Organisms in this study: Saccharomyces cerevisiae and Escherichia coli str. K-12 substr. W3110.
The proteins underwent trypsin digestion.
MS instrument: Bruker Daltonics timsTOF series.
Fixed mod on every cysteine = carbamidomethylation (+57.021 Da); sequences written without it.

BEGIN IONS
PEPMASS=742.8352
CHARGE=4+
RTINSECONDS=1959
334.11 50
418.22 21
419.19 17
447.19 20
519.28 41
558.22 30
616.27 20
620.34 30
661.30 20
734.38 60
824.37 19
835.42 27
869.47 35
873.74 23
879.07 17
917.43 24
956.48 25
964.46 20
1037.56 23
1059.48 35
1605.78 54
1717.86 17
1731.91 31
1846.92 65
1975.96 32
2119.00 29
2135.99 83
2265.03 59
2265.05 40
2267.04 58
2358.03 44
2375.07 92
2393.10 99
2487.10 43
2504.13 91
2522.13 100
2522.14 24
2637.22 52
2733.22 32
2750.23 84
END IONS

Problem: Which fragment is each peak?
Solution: 620.34 y_5; 734.38 y_6; 835.42 y_7; 418.22 y_7++; 964.46 y_8; 1605.78 y_13; 1846.92 y_15; 1975.96 y_16; 2135.99 y_17; 2265.05 y_18; 2393.10 y_19; 2522.14 y_20; 879.07 y_21+++; 2750.23 y_22; 917.43 y_22+++; 334.11 b_3; 447.19 b_4; 1059.48 y_17-H2O++; 2375.07 y_19-H2O; 2504.13 y_20-H2O; 2733.22 y_22-NH3; 558.22 b_5-H2O; 419.19 a_4

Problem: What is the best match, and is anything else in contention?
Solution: SMDLEQECEQLREELNETNSETKR
Probability: 0.99